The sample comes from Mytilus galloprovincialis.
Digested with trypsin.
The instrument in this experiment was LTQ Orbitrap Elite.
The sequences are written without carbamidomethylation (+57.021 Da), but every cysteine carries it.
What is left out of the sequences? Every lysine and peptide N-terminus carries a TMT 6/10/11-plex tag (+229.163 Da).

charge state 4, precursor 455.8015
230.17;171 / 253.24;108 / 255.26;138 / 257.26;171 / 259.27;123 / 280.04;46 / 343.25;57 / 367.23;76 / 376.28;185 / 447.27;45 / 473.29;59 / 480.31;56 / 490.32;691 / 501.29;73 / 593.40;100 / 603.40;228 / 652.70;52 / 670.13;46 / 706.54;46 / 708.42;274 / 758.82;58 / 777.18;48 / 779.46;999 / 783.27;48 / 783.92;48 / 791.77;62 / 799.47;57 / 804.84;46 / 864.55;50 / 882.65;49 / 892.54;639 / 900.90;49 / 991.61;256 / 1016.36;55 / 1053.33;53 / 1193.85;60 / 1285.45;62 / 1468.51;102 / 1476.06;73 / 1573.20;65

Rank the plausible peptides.
HLLDALVLLINK
ID confidence: 0.99
Competing matches: nothing close

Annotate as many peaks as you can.
tag ion 230.17
b1 367.23
y1 376.28
y2-NH3 473.29
b2 480.31
y2 490.32
b3 593.40
y3 603.40
b4 708.42
b5 779.46
a6 864.55
b6 892.54
b7 991.61

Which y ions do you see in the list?
y1, y2 and y3.